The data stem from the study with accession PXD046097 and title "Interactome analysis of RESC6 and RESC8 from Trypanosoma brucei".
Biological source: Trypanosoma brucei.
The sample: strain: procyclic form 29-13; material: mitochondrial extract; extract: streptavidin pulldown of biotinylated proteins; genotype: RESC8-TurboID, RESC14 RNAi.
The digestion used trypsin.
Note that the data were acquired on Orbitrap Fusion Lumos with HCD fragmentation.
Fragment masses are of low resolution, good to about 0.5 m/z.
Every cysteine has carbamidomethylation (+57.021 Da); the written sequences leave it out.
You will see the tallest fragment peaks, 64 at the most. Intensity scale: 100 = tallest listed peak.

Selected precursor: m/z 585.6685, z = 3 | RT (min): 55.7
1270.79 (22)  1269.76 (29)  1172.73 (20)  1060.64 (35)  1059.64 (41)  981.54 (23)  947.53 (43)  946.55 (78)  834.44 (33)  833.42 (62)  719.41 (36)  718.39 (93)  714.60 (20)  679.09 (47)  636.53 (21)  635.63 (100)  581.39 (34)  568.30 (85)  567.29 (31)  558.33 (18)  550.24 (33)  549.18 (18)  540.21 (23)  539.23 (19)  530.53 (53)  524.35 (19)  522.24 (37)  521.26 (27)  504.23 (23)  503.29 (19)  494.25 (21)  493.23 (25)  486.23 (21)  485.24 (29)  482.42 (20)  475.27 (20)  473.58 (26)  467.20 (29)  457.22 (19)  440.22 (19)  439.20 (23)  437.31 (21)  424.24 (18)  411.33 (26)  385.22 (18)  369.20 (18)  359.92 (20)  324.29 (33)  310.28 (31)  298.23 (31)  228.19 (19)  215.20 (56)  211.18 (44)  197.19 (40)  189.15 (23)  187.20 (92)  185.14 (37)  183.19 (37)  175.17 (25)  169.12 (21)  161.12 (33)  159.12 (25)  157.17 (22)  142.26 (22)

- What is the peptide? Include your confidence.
  LTLASPLLLDHGSVYR, 0.99

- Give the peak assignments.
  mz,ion
157.17,y(1)-H2O
175.17,y(1)
187.20,a(2)
197.19,b(2)-H2O
215.20,b(2)
310.28,b(3)-H2O
359.92,y(6)++
424.24,y(11)+++
437.31,y(3)
524.35,y(4)
530.53,y(9)++
581.39,y(5)
635.63,y(11)++
679.09,y(12)++
714.60,y(13)++
718.39,y(6)
719.41,y(6) M+1
833.42,y(7)
834.44,y(7) M+1
946.55,y(8)
947.53,y(8) M+1
1059.64,y(9)
1060.64,y(9) M+1
1172.73,y(10)
1269.76,y(11)
1270.79,y(11) M+1